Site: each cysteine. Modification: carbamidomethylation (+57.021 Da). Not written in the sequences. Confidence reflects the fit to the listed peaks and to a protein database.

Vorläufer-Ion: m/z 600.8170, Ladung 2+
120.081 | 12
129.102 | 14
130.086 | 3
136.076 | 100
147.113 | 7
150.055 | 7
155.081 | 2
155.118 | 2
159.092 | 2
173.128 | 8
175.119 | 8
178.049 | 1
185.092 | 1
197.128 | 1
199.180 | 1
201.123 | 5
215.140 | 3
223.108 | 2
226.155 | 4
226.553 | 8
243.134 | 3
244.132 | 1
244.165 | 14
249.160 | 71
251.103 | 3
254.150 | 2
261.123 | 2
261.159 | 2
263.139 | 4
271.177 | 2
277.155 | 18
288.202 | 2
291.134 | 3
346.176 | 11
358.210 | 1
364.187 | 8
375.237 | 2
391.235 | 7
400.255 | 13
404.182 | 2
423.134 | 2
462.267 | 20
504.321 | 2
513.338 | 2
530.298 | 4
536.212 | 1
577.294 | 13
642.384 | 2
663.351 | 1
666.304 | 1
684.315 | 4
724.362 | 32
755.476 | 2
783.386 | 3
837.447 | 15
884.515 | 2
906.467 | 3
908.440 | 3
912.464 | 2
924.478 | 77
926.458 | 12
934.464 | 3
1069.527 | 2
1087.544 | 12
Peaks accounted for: 120.081 [F immonium], 136.076 [Y immonium], 173.128 [int SL-CO], 175.119 [y1+], 201.123 [int SL], 223.108 [int YS-CO], 249.160 [a2+], 251.103 [int YS], 261.159 [int LF], 271.177 [y2-NH3+], 277.155 [b2+], 288.202 [y2+], 346.176 [b3-H2O+], 358.210 [y3-NH3+], 364.187 [b3+], 375.237 [y3+], 462.267 [y4+], 577.294 [y5+], 724.362 [y6+], 837.447 [y7+], 906.467 [y8-H2O+], 924.478 [y8+], 1069.527 [y9-H2O+], 1087.544 [y9+]
Suggested sequence: LYSLFDSSLR
Estimated confidence: 99%
Modifications: none | Elemental formula: C55H85N13O17 | Matched intensity: 73% | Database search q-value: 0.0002 | Protein: S-layer protein (Ferpe_0956, H9UC23) | Position in protein: 73-82 | Order not fixed by the main ion series: none

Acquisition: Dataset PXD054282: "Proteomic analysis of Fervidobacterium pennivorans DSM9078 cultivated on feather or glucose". The sample under study is from Fervidobacterium pennivorans DSM 9078. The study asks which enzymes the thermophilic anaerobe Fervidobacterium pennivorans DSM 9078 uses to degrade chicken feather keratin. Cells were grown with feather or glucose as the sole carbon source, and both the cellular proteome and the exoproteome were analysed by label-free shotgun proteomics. Sample details: strain: DSM 9078; genome: CP003260. Protease for the digest: trypsin. Measurements were performed with Orbitrap Exploris 480 as the instrument.